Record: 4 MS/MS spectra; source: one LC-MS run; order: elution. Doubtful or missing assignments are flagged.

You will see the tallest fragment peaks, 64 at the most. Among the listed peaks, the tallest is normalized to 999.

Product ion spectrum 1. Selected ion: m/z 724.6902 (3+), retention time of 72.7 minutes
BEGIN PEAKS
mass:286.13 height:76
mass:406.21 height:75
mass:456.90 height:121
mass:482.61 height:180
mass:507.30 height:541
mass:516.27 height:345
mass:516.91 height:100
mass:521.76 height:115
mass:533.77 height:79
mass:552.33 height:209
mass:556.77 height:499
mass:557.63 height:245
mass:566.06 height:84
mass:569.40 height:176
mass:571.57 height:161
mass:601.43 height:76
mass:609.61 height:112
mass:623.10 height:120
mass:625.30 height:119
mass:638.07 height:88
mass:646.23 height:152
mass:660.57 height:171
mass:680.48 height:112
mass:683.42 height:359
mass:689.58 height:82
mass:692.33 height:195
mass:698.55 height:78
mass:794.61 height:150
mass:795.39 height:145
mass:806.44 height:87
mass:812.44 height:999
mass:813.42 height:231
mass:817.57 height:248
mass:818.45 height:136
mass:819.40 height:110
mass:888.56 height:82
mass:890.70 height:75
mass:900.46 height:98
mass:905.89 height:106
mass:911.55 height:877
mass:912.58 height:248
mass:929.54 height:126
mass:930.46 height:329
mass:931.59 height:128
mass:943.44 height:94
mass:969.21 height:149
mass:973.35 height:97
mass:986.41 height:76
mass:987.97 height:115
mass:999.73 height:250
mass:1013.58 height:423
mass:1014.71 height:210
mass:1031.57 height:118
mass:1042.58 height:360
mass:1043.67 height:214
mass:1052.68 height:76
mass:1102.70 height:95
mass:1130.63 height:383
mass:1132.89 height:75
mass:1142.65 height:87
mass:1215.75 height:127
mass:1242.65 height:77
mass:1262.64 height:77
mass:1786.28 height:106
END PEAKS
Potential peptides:
1) [Formyl]-MRPSTDTITVMVENSHGLR (confidence 60%)
2) MRPS[Formyl]TDTITVMVENSHGLR (confidence 15%)
3) MRPST[Formyl]DTITVMVENSHGLR (confidence 5%)
4) another sequence or form (confidence 20%)
The doubt is over which residue is modified.
Identified fragments for the first candidate:
BEGIN PEAKS
mass:286.13 height:76 label:n/a
mass:406.21 height:75 label:n/a
mass:456.90 height:121 label:n/a
mass:482.61 height:180 label:n/a
mass:507.30 height:541 label:b9-H2O++
mass:516.27 height:345 label:b9++
mass:516.91 height:100 label:n/a
mass:521.76 height:115 label:y9++
mass:533.77 height:79 label:n/a
mass:552.33 height:209 label:y5-NH3
mass:556.77 height:499 label:b10-H2O++
mass:557.63 height:245 label:n/a
mass:566.06 height:84 label:b10++
mass:569.40 height:176 label:y5
mass:571.57 height:161 label:y10++
mass:601.43 height:76 label:b5
mass:609.61 height:112 label:n/a
mass:623.10 height:120 label:n/a
mass:625.30 height:119 label:n/a
mass:638.07 height:88 label:n/a
mass:646.23 height:152 label:n/a
mass:660.57 height:171 label:n/a
mass:680.48 height:112 label:n/a
mass:683.42 height:359 label:y6
mass:689.58 height:82 label:n/a
mass:692.33 height:195 label:n/a
mass:698.55 height:78 label:b6-H2O
mass:794.61 height:150 label:n/a
mass:795.39 height:145 label:n/a
mass:806.44 height:87 label:n/a
mass:812.44 height:999 label:y7
mass:813.42 height:231 label:y7 13C
mass:817.57 height:248 label:n/a
mass:818.45 height:136 label:n/a
mass:819.40 height:110 label:n/a
mass:888.56 height:82 label:n/a
mass:890.70 height:75 label:n/a
mass:900.46 height:98 label:n/a
mass:905.89 height:106 label:n/a
mass:911.55 height:877 label:y8
mass:912.58 height:248 label:y8 13C
mass:929.54 height:126 label:n/a
mass:930.46 height:329 label:b8
mass:931.59 height:128 label:b8 13C
mass:943.44 height:94 label:n/a
mass:969.21 height:149 label:n/a
mass:973.35 height:97 label:n/a
mass:986.41 height:76 label:n/a
mass:987.97 height:115 label:n/a
mass:999.73 height:250 label:b18++
mass:1013.58 height:423 label:b9-H2O
mass:1014.71 height:210 label:b9-H2O 13C
mass:1031.57 height:118 label:b9
mass:1042.58 height:360 label:y9
mass:1043.67 height:214 label:y9 13C
mass:1052.68 height:76 label:n/a
mass:1102.70 height:95 label:n/a
mass:1130.63 height:383 label:b10
mass:1132.89 height:75 label:n/a
mass:1142.65 height:87 label:n/a
mass:1215.75 height:127 label:n/a
mass:1242.65 height:77 label:y11
mass:1262.64 height:77 label:n/a
mass:1786.28 height:106 label:n/a
END PEAKS

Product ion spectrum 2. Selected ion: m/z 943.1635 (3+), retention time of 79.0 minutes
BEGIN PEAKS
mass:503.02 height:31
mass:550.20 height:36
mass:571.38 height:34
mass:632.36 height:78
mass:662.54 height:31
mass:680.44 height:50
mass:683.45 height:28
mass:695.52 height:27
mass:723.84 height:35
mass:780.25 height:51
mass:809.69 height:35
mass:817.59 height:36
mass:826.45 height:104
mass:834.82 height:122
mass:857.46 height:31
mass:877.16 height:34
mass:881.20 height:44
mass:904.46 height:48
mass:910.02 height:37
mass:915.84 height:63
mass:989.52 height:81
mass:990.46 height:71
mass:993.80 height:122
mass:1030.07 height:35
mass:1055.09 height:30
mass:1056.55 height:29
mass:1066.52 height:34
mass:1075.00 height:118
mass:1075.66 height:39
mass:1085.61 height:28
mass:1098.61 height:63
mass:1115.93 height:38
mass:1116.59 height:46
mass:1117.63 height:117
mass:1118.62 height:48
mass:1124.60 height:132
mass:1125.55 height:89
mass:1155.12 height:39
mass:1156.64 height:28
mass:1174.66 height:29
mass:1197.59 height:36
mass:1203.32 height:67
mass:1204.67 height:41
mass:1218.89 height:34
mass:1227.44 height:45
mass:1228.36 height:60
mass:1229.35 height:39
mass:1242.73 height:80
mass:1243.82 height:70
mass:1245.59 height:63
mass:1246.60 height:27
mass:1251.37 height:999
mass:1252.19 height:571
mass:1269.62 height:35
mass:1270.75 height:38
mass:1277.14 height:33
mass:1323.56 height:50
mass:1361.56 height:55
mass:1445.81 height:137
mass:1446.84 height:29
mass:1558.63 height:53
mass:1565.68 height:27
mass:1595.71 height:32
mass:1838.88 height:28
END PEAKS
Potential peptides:
1) [Formyl]-GLKPGVVYEGQLISIQQYGHQEVTR (confidence 85%)
2) another sequence or form (confidence 15%)
PTMs: formylation on the N-terminus
Chemical formula: C126H199N35O39
Organism: Homo sapiens
Stretches of unproven order: G1-K3, P4-V6, E9-Q11, S14-I15, Q21-R25
Identified fragments:
BEGIN PEAKS
mass:503.02 height:31 label:n/a
mass:550.20 height:36 label:n/a
mass:571.38 height:34 label:n/a
mass:632.36 height:78 label:y5
mass:662.54 height:31 label:n/a
mass:680.44 height:50 label:n/a
mass:683.45 height:28 label:n/a
mass:695.52 height:27 label:n/a
mass:723.84 height:35 label:n/a
mass:780.25 height:51 label:n/a
mass:809.69 height:35 label:n/a
mass:817.59 height:36 label:n/a
mass:826.45 height:104 label:y7
mass:834.82 height:122 label:y22+++
mass:857.46 height:31 label:n/a
mass:877.16 height:34 label:n/a
mass:881.20 height:44 label:n/a
mass:904.46 height:48 label:n/a
mass:910.02 height:37 label:n/a
mass:915.84 height:63 label:n/a
mass:989.52 height:81 label:y8
mass:990.46 height:71 label:n/a
mass:993.80 height:122 label:y17++
mass:1030.07 height:35 label:b19++
mass:1055.09 height:30 label:n/a
mass:1056.55 height:29 label:n/a
mass:1066.52 height:34 label:n/a
mass:1075.00 height:118 label:y18++
mass:1075.66 height:39 label:n/a
mass:1085.61 height:28 label:n/a
mass:1098.61 height:63 label:b20++
mass:1115.93 height:38 label:n/a
mass:1116.59 height:46 label:n/a
mass:1117.63 height:117 label:y9
mass:1118.62 height:48 label:y9 13C
mass:1124.60 height:132 label:y19++
mass:1125.55 height:89 label:n/a
mass:1155.12 height:39 label:n/a
mass:1156.64 height:28 label:b11
mass:1174.66 height:29 label:n/a
mass:1197.59 height:36 label:n/a
mass:1203.32 height:67 label:n/a
mass:1204.67 height:41 label:n/a
mass:1218.89 height:34 label:n/a
mass:1227.44 height:45 label:n/a
mass:1228.36 height:60 label:n/a
mass:1229.35 height:39 label:n/a
mass:1242.73 height:80 label:n/a
mass:1243.82 height:70 label:n/a
mass:1245.59 height:63 label:y10
mass:1246.60 height:27 label:y10 13C
mass:1251.37 height:999 label:y22++
mass:1252.19 height:571 label:n/a
mass:1269.62 height:35 label:b12
mass:1270.75 height:38 label:n/a
mass:1277.14 height:33 label:n/a
mass:1323.56 height:50 label:n/a
mass:1361.56 height:55 label:n/a
mass:1445.81 height:137 label:y12
mass:1446.84 height:29 label:y12 13C
mass:1558.63 height:53 label:n/a
mass:1565.68 height:27 label:n/a
mass:1595.71 height:32 label:n/a
mass:1838.88 height:28 label:n/a
END PEAKS

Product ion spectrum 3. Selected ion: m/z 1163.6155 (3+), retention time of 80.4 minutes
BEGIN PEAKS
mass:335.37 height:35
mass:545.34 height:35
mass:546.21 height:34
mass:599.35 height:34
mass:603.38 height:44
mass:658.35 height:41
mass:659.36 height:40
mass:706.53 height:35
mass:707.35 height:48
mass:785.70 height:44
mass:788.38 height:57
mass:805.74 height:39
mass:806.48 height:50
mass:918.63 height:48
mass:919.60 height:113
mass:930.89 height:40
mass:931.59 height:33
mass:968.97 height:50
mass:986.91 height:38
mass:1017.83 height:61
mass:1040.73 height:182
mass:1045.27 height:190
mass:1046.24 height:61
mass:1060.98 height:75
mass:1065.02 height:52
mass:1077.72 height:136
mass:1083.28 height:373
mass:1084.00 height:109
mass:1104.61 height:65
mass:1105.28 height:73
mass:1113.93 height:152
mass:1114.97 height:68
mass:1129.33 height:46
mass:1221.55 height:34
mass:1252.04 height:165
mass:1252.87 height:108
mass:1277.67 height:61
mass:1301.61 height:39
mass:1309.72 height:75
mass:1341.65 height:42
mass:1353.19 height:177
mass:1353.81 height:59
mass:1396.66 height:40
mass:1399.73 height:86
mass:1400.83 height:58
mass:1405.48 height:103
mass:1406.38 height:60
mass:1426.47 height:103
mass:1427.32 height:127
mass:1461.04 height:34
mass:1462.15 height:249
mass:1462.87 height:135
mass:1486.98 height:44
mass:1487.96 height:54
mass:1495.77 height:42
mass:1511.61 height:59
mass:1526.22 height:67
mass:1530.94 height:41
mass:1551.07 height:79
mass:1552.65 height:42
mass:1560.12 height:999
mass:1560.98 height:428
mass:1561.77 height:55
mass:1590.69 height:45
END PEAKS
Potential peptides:
1) LKKPVAFSDYIHPVC[Carbamidomethyl]LPDRETAASLLQ[Deamidated]AGYK (confidence 75%)
2) LKKPVAFSDYIHPVC[Carbamidomethyl]LPDR[Deamidated]ETAASLLQAGYK (confidence 5%)
3) another sequence or form (confidence 20%)
The doubt is over which residue is modified.
Identified fragments for the first candidate:
BEGIN PEAKS
mass:335.37 height:35 label:n/a
mass:545.34 height:35 label:n/a
mass:546.21 height:34 label:n/a
mass:599.35 height:34 label:n/a
mass:603.38 height:44 label:n/a
mass:658.35 height:41 label:n/a
mass:659.36 height:40 label:n/a
mass:706.53 height:35 label:n/a
mass:707.35 height:48 label:n/a
mass:785.70 height:44 label:n/a
mass:788.38 height:57 label:n/a
mass:805.74 height:39 label:n/a
mass:806.48 height:50 label:n/a
mass:918.63 height:48 label:n/a
mass:919.60 height:113 label:n/a
mass:930.89 height:40 label:n/a
mass:931.59 height:33 label:n/a
mass:968.97 height:50 label:n/a
mass:986.91 height:38 label:n/a
mass:1017.83 height:61 label:n/a
mass:1040.73 height:182 label:y28+++
mass:1045.27 height:190 label:y19++
mass:1046.24 height:61 label:n/a
mass:1060.98 height:75 label:n/a
mass:1065.02 height:52 label:n/a
mass:1077.72 height:136 label:n/a
mass:1083.28 height:373 label:y29+++
mass:1084.00 height:109 label:n/a
mass:1104.61 height:65 label:n/a
mass:1105.28 height:73 label:n/a
mass:1113.93 height:152 label:y20++
mass:1114.97 height:68 label:n/a
mass:1129.33 height:46 label:n/a
mass:1221.55 height:34 label:n/a
mass:1252.04 height:165 label:y22++
mass:1252.87 height:108 label:n/a
mass:1277.67 height:61 label:n/a
mass:1301.61 height:39 label:n/a
mass:1309.72 height:75 label:y23++
mass:1341.65 height:42 label:n/a
mass:1353.19 height:177 label:y24++
mass:1353.81 height:59 label:n/a
mass:1396.66 height:40 label:n/a
mass:1399.73 height:86 label:b12
mass:1400.83 height:58 label:b12 13C
mass:1405.48 height:103 label:b25++
mass:1406.38 height:60 label:n/a
mass:1426.47 height:103 label:y25++
mass:1427.32 height:127 label:n/a
mass:1461.04 height:34 label:n/a
mass:1462.15 height:249 label:y26++ or b26++
mass:1462.87 height:135 label:n/a
mass:1486.98 height:44 label:n/a
mass:1487.96 height:54 label:n/a
mass:1495.77 height:42 label:n/a
mass:1511.61 height:59 label:n/a
mass:1526.22 height:67 label:b27++
mass:1530.94 height:41 label:n/a
mass:1551.07 height:79 label:n/a
mass:1552.65 height:42 label:n/a
mass:1560.12 height:999 label:y28++
mass:1560.98 height:428 label:n/a
mass:1561.77 height:55 label:n/a
mass:1590.69 height:45 label:n/a
END PEAKS

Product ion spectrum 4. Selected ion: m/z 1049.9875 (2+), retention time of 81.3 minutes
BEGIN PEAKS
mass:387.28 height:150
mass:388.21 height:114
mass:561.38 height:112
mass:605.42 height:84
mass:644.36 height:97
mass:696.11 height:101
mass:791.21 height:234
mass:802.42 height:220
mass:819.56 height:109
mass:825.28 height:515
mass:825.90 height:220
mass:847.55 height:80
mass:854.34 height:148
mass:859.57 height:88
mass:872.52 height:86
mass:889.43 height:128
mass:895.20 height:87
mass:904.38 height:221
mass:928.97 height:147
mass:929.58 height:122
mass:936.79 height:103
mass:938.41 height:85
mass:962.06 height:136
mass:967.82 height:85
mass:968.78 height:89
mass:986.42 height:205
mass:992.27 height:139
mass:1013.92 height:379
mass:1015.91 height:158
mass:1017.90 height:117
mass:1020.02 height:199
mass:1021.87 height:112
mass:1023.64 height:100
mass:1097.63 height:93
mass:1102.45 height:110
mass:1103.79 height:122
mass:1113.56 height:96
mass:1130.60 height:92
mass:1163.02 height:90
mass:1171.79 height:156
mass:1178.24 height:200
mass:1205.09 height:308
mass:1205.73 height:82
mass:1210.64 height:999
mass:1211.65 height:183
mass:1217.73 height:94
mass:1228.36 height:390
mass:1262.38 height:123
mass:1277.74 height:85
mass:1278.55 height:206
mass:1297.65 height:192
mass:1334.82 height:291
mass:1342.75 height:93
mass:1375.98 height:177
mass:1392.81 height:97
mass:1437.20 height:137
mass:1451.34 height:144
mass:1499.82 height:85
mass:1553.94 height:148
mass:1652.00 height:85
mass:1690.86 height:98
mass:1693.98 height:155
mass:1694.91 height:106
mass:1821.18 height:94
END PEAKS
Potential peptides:
1) [Formyl]-SEGSSVNLSPPLEQC[Carbamidomethyl]VPDR (confidence 35%)
2) another sequence or form (confidence 65%)
Identified fragments:
BEGIN PEAKS
mass:387.28 height:150 label:y3
mass:388.21 height:114 label:n/a
mass:561.38 height:112 label:n/a
mass:605.42 height:84 label:n/a
mass:644.36 height:97 label:n/a
mass:696.11 height:101 label:n/a
mass:791.21 height:234 label:n/a
mass:802.42 height:220 label:b8
mass:819.56 height:109 label:n/a
mass:825.28 height:515 label:n/a
mass:825.90 height:220 label:n/a
mass:847.55 height:80 label:n/a
mass:854.34 height:148 label:n/a
mass:859.57 height:88 label:n/a
mass:872.52 height:86 label:n/a
mass:889.43 height:128 label:b9
mass:895.20 height:87 label:n/a
mass:904.38 height:221 label:n/a
mass:928.97 height:147 label:n/a
mass:929.58 height:122 label:n/a
mass:936.79 height:103 label:n/a
mass:938.41 height:85 label:n/a
mass:962.06 height:136 label:n/a
mass:967.82 height:85 label:n/a
mass:968.78 height:89 label:n/a
mass:986.42 height:205 label:b10
mass:992.27 height:139 label:n/a
mass:1013.92 height:379 label:n/a
mass:1015.91 height:158 label:n/a
mass:1017.90 height:117 label:n/a
mass:1020.02 height:199 label:n/a
mass:1021.87 height:112 label:n/a
mass:1023.64 height:100 label:n/a
mass:1097.63 height:93 label:n/a
mass:1102.45 height:110 label:n/a
mass:1103.79 height:122 label:n/a
mass:1113.56 height:96 label:y9
mass:1130.60 height:92 label:n/a
mass:1163.02 height:90 label:n/a
mass:1171.79 height:156 label:n/a
mass:1178.24 height:200 label:n/a
mass:1205.09 height:308 label:n/a
mass:1205.73 height:82 label:n/a
mass:1210.64 height:999 label:y10
mass:1211.65 height:183 label:y10 13C
mass:1217.73 height:94 label:n/a
mass:1228.36 height:390 label:n/a
mass:1262.38 height:123 label:n/a
mass:1277.74 height:85 label:n/a
mass:1278.55 height:206 label:n/a
mass:1297.65 height:192 label:y11
mass:1334.82 height:291 label:n/a
mass:1342.75 height:93 label:n/a
mass:1375.98 height:177 label:n/a
mass:1392.81 height:97 label:n/a
mass:1437.20 height:137 label:n/a
mass:1451.34 height:144 label:n/a
mass:1499.82 height:85 label:n/a
mass:1553.94 height:148 label:n/a
mass:1652.00 height:85 label:n/a
mass:1690.86 height:98 label:n/a
mass:1693.98 height:155 label:n/a
mass:1694.91 height:106 label:n/a
mass:1821.18 height:94 label:n/a
END PEAKS

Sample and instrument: Species sampled: Homo sapiens. Plasma immunodepleted of 14 abundant proteins (MARS-14), acetone precipitated, S-Trap trypsin digestion; nanoLC (125 min gradient, C18) on Orbitrap Elite, label-free quantification with MaxQuant. Recorded for this sample: material: blood plasma, immunodepleted of 14 abundant proteins. The digesting enzyme was trypsin. These are CID spectra acquired on LTQ Orbitrap Elite. MS2 resolution: low (0.5 m/z tolerance).